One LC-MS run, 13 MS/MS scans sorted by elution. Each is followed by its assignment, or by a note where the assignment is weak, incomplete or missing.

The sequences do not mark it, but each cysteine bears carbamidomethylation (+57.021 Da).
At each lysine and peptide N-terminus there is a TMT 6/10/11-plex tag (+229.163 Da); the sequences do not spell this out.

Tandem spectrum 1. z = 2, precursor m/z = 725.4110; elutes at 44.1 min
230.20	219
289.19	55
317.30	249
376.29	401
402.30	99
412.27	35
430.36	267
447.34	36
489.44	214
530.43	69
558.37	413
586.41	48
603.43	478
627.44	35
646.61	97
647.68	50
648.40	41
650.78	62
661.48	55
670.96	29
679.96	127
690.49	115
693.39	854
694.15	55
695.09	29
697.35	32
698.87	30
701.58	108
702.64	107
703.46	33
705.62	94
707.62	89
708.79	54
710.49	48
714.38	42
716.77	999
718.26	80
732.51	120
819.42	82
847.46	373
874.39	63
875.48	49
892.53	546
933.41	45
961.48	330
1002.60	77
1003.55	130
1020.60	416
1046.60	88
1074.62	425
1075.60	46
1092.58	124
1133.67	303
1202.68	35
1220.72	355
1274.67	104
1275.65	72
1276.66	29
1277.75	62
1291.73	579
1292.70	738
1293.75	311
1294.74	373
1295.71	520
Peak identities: 289.19: a1+, 317.30: b1+, 376.29: y1+, 402.30: a2+, 412.27: b2-H2O+, 430.36: b2+, 489.44: y2+, 530.43: a3+, 558.37: b3+, 586.41: y3-NH3+, 603.43: y3+, 690.49: a4+, 716.77: precursor-H2O++, 732.51: y4+, 847.46: b5+, 892.53: y5+, 961.48: b6+, 1002.60: y6-H2O+, 1003.55: y6-NH3+, 1020.60: y6+, 1046.60: a7+, 1074.62: b7+, 1075.60: b7+ isotope, 1133.67: y7+
Best candidate: SLQCENLK, secure, 99%
Precursor mass error: +0.8 ppm
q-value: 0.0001
From protein: Sperm-associated antigen 5 (SPAG5, Q96R06)
Taxon: Homo sapiens
Order not shown by the fragments: none

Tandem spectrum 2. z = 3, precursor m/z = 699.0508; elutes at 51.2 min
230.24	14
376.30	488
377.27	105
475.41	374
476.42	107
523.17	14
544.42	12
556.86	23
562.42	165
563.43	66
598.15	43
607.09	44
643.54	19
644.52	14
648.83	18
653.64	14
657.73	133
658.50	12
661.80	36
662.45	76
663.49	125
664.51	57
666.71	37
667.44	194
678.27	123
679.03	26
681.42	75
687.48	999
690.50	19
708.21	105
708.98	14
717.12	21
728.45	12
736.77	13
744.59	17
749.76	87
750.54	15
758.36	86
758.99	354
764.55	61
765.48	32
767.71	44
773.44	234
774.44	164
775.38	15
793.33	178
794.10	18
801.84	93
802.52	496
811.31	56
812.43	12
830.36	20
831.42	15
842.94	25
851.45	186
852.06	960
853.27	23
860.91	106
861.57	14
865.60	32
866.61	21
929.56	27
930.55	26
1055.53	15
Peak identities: 376.30: y1+, 377.27: y1+ isotope, 475.41: y2+, 476.42: y2+ isotope, 562.42: y3+, 563.43: y3+ isotope, 661.80: y11++, 663.49: y4+, 664.51: y4+ isotope, 717.12: b12++, 758.36: b13-H2O++, 764.55: y5+, 765.48: y5+ isotope, 773.44: b5+, 801.84: b14-H2O++, 851.45: b15-H2O++, 865.60: y6+, 866.61: y6+ isotope
Best candidate: EM[Oxidation]APVPGTTTTTTSVK, probable, 90%
Precursor mass error: +1.0 ppm
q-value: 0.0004
From protein: E3 ubiquitin-protein ligase BRE1B (RNF40, O75150)
Taxon: Homo sapiens
Order not shown by the fragments: E1-V5, P6-T10

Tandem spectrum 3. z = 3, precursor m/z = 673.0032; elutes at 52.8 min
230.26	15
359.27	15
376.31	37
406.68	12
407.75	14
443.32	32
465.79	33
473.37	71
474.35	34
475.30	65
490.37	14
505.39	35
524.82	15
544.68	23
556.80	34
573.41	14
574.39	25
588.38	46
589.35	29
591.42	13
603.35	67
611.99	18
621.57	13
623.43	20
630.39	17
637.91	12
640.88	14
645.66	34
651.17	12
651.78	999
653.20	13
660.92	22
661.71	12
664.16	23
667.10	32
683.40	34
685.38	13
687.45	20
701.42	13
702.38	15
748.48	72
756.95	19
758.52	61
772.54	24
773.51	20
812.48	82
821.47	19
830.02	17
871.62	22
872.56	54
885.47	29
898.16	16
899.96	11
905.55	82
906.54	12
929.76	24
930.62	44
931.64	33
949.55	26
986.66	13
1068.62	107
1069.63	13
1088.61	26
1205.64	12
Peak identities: 376.31: y1+, 475.30: y5++, 505.39: y2+, 556.80: y6++, 574.39: b3+, 603.35: b8++, 683.40: b9++, 687.45: b4+, 758.52: b5+, 812.48: y4+, 905.55: b6+, 906.54: b6+ isotope, 949.55: y5+, 1068.62: b7+, 1069.63: b7+ isotope, 1205.64: b8+
Best candidate: ESQLAFYHCM[Oxidation]EK, secure, 99%
Precursor mass error: +1.3 ppm
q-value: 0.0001
From protein: Msx2-interacting protein (SPEN, Q96T58)
Taxon: Homo sapiens
Order not shown by the fragments: E1-Q3

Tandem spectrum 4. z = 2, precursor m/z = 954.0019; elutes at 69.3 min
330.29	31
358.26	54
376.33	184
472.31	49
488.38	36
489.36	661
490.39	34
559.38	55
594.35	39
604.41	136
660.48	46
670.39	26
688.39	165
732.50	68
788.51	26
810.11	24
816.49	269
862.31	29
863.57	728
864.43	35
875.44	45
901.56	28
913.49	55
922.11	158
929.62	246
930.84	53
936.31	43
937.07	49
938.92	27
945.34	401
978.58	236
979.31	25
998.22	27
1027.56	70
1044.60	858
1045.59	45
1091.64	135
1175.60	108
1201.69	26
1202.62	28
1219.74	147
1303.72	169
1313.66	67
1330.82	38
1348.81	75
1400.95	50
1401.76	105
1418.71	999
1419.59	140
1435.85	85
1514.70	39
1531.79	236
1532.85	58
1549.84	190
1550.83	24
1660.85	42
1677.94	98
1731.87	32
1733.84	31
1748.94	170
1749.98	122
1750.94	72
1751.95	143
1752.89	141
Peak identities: 330.29: a1+, 358.26: b1+, 376.33: y1+, 472.31: b2+, 489.36: y2+, 490.39: y2+ isotope, 559.38: b3+, 604.41: y3+, 660.48: a4+, 670.39: b4-H2O+, 688.39: b4+, 732.50: y4+, 788.51: a5+, 816.49: b5+, 863.57: y5+, 864.43: y5+ isotope, 901.56: a6+, 929.62: b6+, 945.34: precursor-H2O++, 978.58: y6+, 1027.56: b7-NH3+, 1044.60: b7+, 1045.59: b7+ isotope, 1091.64: y7+, 1175.60: b8+, 1201.69: y8-H2O+, 1202.62: y8-NH3+, 1219.74: y8+, 1303.72: b9+, 1330.82: y9-H2O+, 1348.81: y9+, 1401.76: b10-NH3+, 1418.71: b10+, 1419.59: b10+ isotope, 1435.85: y10+, 1514.70: b11-NH3+, 1531.79: b11+, 1549.84: y11+, 1550.83: y11+ isotope
Best candidate: QNSEQIDMQDIK, secure, 99%
Precursor mass error: +1.1 ppm
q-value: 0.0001
From protein: AT-rich interactive domain-containing protein 2 (ARID2, Q68CP9)
Taxon: Homo sapiens
Order not shown by the fragments: none

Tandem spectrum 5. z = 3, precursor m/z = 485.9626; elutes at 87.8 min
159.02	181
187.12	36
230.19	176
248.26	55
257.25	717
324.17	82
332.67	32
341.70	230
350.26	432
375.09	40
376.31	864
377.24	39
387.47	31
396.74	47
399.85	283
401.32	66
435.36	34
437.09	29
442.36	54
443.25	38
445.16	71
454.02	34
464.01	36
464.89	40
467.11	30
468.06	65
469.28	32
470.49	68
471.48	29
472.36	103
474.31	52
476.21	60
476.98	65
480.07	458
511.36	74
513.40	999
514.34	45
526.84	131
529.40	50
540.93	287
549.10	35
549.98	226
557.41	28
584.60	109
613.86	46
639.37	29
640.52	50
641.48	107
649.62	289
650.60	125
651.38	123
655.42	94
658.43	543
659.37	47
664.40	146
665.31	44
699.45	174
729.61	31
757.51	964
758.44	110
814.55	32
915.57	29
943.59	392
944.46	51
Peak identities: 159.02: immonium W, 257.25: y2++, 350.26: y3++, 376.31: y1+, 377.24: y1+ isotope, 399.85: y4++, 442.36: b2+, 472.36: b6++, 480.07: precursor-H2O+++, 511.36: b3-H2O+, 513.40: y2+, 514.34: y2+ isotope, 529.40: b3+, 540.93: b7++, 557.41: y7++, 658.43: b4+, 659.37: b4+ isotope, 699.45: y3+, 757.51: b5+, 758.44: b5+ isotope, 943.59: b6+, 944.46: b6+ isotope
Best candidate: LVSEVWHK, secure, 99%
Precursor mass error: +0.6 ppm
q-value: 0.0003
From protein: Ubiquitin carboxyl-terminal hydrolase 20 (USP20, Q9Y2K6)
Taxon: Homo sapiens
Order not shown by the fragments: none

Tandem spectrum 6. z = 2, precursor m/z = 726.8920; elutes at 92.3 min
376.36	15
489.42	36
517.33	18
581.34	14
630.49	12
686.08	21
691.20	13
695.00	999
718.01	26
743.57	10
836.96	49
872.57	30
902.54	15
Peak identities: 489.42: a3+, 581.34: y4+, 630.49: b4+, 718.01: precursor-H2O++, 743.57: b5+, 872.57: b6+
Best candidate: TSVLLEQM[Oxidation]MR, uncertain, 45%; else TSVLLEQMM[Oxidation]R, uncertain, 45%
From protein: Regulator of nonsense transcripts 2 (UPF2, Q9HAU5)
Taxon: Homo sapiens

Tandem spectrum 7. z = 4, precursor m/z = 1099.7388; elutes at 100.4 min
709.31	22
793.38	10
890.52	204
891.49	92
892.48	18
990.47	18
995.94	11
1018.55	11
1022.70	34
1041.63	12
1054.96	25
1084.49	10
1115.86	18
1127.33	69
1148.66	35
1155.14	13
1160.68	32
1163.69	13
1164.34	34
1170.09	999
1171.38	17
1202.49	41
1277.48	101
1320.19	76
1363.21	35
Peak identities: 890.52: y7+, 891.49: y7+ isotope, 1148.66: y19++, 1164.34: b18++
Best candidate: LM[Oxidation]DILYASEEHEGHTEEPEAEEQAHEQQPPQQEEY, probable, 90%
Precursor mass error: +0.6 ppm
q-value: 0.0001
From protein: Microtubule-associated protein RP/EB family member 2 (MAPRE2, Q15555)
Taxon: Homo sapiens
Order not shown by the fragments: L1-E16, E17-P18, E19-Q28, P29-Y35

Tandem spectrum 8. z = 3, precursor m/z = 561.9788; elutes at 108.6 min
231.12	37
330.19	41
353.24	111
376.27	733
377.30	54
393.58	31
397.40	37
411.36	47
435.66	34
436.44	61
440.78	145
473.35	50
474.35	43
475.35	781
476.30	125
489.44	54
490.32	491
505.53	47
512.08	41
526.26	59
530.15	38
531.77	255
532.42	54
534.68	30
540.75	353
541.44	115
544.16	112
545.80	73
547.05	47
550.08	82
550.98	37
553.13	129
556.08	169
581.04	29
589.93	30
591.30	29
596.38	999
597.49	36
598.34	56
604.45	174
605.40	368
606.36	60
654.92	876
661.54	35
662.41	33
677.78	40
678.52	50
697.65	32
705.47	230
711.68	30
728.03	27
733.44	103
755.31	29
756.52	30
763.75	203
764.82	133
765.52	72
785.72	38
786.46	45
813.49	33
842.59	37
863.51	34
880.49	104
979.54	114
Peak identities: 353.24: y4++, 376.27: y1+, 440.78: b5++, 475.35: y2+, 490.32: b6++, 531.77: b7-H2O++, 540.75: b7++, 556.08: precursor-H2O+++, 596.38: b8-H2O++, 604.45: y3+, 605.40: b8++, 705.47: y4+, 733.44: b4+, 880.49: b5+, 979.54: b6+
Best candidate: M[Oxidation]PCVFVTEVK, secure, 99%
Precursor mass error: +0.3 ppm
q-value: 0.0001
From protein: RNA ligase 1 (RLIG1, Q8N999)
Taxon: Homo sapiens
Order not shown by the fragments: M1-V4

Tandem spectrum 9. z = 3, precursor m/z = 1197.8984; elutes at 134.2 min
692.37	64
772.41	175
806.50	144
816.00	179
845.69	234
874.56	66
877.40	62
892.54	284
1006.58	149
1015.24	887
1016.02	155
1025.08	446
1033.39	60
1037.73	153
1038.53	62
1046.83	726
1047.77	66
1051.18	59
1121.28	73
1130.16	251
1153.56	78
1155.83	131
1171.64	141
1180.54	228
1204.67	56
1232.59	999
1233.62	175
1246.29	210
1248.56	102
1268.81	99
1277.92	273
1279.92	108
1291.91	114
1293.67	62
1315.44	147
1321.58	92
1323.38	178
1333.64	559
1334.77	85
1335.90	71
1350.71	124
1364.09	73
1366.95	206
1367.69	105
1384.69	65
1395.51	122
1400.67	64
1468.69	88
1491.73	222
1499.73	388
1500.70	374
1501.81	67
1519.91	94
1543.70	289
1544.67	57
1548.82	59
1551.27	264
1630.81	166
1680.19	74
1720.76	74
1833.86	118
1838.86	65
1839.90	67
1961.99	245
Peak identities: 692.37: y6+, 772.41: y14++, 806.50: y7+, 816.00: y15++, 874.56: b6-H2O+, 892.54: b6+, 1006.58: y9+, 1025.08: b18++, 1051.18: y20++, 1130.16: y22++ or b20++, 1171.64: b21-H2O++, 1180.54: b21++, 1204.67: b9+, 1232.59: y11+, 1233.62: y11+ isotope, 1333.64: y12+, 1334.77: y12+ isotope, 1350.71: y26++, 1384.69: b25-H2O++, 1491.73: b12+, 1543.70: y14+, 1544.67: y14+ isotope, 1548.82: b13+, 1630.81: y15+, 1720.76: b15+, 1833.86: b16+, 1961.99: b17+
Best candidate: MELTSTPSQESAGGDLQSPLTPESINGTDDER, probable, 90%
Precursor mass error: +0.0 ppm
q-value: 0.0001
From protein: Homer protein homolog 1 (HOMER1, Q86YM7)
Taxon: Homo sapiens
Order not shown by the fragments: M1-T6, P7-Q9, E10-A12, G14-D15, P19-L20, P22-E23, S24-I25, G27-R32

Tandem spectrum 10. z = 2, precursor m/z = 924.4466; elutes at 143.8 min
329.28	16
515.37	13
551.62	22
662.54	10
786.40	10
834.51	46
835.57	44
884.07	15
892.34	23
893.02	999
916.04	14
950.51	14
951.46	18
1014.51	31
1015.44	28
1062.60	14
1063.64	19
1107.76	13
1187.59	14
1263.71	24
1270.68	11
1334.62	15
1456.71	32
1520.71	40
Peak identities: 329.28: b1+, 515.37: b2+, 834.51: b5+, 1014.51: y8+, 1062.60: b7+
Best candidate: VWFGDVEAETM[Oxidation]YR, probable, 90%
Precursor mass error: +1.3 ppm
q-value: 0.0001
Order not shown by the fragments: F3-D5, V6-E7, A8-R13

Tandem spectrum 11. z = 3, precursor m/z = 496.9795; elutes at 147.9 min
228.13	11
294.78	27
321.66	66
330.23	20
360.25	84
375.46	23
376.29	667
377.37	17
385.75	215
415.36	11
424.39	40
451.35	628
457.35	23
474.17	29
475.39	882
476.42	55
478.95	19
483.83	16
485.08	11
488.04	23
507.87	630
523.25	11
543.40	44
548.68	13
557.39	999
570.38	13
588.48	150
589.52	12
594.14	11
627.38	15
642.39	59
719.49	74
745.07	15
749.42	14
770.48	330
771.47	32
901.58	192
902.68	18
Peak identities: 294.78: y3++, 321.66: b4++, 360.25: y4++, 376.29: y1+, 377.37: y1+ isotope, 385.75: b5++, 424.39: y5++, 451.35: b6++, 457.35: y2-H2O+, 474.17: y6++, 475.39: y2+, 476.42: y2+ isotope, 507.87: b7++, 543.40: b3+, 557.39: b8++, 588.48: y3+, 589.52: y3+ isotope, 642.39: b4+, 719.49: y4+, 770.48: b5+, 771.47: b5+ isotope, 901.58: b6+, 902.68: b6+ isotope
Best candidate: EIAVQMLVK, secure, 99%
Precursor mass error: +1.0 ppm
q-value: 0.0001
From protein: Anaphase-promoting complex subunit 1 (ANAPC1, Q9H1A4)
Taxon: Homo sapiens
Order not shown by the fragments: E1-A3

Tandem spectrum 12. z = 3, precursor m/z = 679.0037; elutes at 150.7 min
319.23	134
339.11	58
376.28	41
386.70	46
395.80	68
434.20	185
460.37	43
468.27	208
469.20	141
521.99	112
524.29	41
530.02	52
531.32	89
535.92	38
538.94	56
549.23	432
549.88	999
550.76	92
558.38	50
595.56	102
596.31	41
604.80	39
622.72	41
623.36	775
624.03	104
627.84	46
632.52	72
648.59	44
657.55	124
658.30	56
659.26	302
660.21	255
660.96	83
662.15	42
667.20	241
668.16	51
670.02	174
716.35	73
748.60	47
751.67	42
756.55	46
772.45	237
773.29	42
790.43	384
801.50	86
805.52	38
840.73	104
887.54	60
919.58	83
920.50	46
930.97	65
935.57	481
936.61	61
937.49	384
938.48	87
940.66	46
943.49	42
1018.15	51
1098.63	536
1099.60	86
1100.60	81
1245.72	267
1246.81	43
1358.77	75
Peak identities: 319.23: y3+, 395.80: y7++, 434.20: y4+, 460.37: y8-H2O++, 468.27: b7++, 531.32: y5-H2O+, 549.23: y5+, 549.88: b8++, 558.38: b4+, 623.36: b9++, 632.52: y10++, 657.55: b5+, 772.45: b6+, 773.29: b6+ isotope, 790.43: y7+, 801.50: b12++, 887.54: b14++, 930.97: b15++, 935.57: b7+, 936.61: b7+ isotope, 937.49: y8+, 938.48: y8+ isotope, 1098.63: b8+, 1099.60: b8+ isotope, 1245.72: b9+, 1246.81: b9+ isotope, 1358.77: b10+
Best candidate: LGSAVDYYFIQDDGSR, secure, 99%
Precursor mass error: -0.2 ppm
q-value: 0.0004
From protein: DNA polymerase epsilon catalytic subunit A (POLE, Q07864)
Taxon: Homo sapiens
Order not shown by the fragments: L1-A4

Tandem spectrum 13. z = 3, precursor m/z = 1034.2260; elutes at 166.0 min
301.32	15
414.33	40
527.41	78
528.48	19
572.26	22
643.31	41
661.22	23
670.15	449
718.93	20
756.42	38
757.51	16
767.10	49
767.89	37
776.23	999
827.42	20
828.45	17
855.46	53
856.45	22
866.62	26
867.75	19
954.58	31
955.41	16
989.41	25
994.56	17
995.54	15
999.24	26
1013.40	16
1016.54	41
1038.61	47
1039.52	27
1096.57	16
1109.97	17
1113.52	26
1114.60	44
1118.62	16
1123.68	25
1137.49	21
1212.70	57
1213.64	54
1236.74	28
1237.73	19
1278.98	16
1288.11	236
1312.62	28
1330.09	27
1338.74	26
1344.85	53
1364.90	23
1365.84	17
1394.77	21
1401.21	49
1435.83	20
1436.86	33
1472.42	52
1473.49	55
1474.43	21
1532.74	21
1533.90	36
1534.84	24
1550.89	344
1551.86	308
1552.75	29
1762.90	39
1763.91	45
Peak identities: 301.32: b1+, 414.33: b2+, 527.41: b3+, 528.48: b3+ isotope, 643.31: y7+, 670.15: y14++, 776.23: y16++, 866.62: b6+, 1038.61: y11+, 1039.52: y11+ isotope, 1123.68: b8+, 1236.74: b9+, 1237.73: b9+ isotope, 1288.11: y25++, 1338.74: y14+, 1364.90: b10+, 1365.84: b10+ isotope, 1435.83: b11+, 1550.89: b12+ or y16+, 1762.90: b14+, 1763.91: b14+ isotope
Best candidate: ALLPLEQELQADPDSGRPLQGSLGPGGR, secure, 99%
Precursor mass error: +1.5 ppm
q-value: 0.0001
From protein: Peroxisome biogenesis factor 10 (PEX10, O60683)
Taxon: Homo sapiens
Order not shown by the fragments: P4-E6, Q7-E8, P13-D14, S15-R17, P18-G21, S22-R28

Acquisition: Sampled organism(s): Homo sapiens. Conditions of this sample: run type: fraction series; strain: Jurkat; material: cells; health: T-cell acute lymphoblastic leukemia cell line; time: 4 hours; tmt channels: vehicle (DMSO) x3, ALV1 1 µM, ALV2 1 µM; fraction: 10. The enzyme used for digestion was trypsin. These are CID spectra acquired on Orbitrap Fusion Lumos. The fragment scans are low resolution (about ±0.5 m/z).